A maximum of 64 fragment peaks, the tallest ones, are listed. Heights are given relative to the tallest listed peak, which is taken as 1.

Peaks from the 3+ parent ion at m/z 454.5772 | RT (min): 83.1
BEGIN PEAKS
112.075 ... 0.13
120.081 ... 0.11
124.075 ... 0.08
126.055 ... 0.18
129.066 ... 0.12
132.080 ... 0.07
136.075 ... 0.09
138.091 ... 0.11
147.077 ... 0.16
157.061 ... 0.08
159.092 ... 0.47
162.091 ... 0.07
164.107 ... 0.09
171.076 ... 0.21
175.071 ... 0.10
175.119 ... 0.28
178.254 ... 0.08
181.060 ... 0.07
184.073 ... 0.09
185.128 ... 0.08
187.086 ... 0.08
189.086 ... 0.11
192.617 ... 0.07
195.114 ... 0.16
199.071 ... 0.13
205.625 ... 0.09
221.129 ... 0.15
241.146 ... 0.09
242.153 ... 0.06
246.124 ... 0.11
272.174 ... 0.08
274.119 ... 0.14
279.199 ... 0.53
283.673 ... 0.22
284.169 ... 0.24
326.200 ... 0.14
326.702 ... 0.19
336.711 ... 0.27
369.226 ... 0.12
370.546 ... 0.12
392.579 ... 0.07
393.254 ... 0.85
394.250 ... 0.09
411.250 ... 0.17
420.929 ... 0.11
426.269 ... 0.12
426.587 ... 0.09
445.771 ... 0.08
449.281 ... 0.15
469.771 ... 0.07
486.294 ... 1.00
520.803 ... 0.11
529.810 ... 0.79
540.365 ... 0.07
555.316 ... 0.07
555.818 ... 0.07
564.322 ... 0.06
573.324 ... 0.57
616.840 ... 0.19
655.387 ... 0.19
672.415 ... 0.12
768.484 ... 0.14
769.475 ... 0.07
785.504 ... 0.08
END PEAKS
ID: ESSSWLDIIRR 0.99
Mods: none | Molecular formula: C59H96N18O19 | Calculated monoisotopic mass: 1360.7099 Da | Precursor error: -0.1 ppm | Cleavages seen: 8 of 10 | Protein match: Myotubularin-related protein 12 (MTMR12, Q9C0I1) | Neutral mass: 1360.710 Da
Marked peaks: 147.077 -> internal SS-CO | 157.061 -> internal SS-H2O | 159.092 -> W immonium | 175.071 -> internal SS | 175.119 -> y1 | 189.086 -> a2 | 199.071 -> b2-H2O | 246.124 -> internal SW-CO | 274.119 -> internal SW | 279.199 -> y4²⁺ | 336.711 -> y5²⁺ | 393.254 -> y6²⁺ | 486.294 -> y7²⁺ | 520.803 -> y8-H2O²⁺ | 529.810 -> y8²⁺ | 540.365 -> y4-NH3 | 564.322 -> y9-H2O²⁺ | 573.324 -> y9²⁺ | 616.840 -> y10²⁺ | 655.387 -> y5-NH3 | 672.415 -> y5 | 785.504 -> y6

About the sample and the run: The sample was sourced from Homo sapiens. Recorded for this sample: clinical group: acute myeloid leukemia; extract: HLA-bound peptides (immunoprecipitation). No protease was added before measurement. Fragmentation was done with HCD.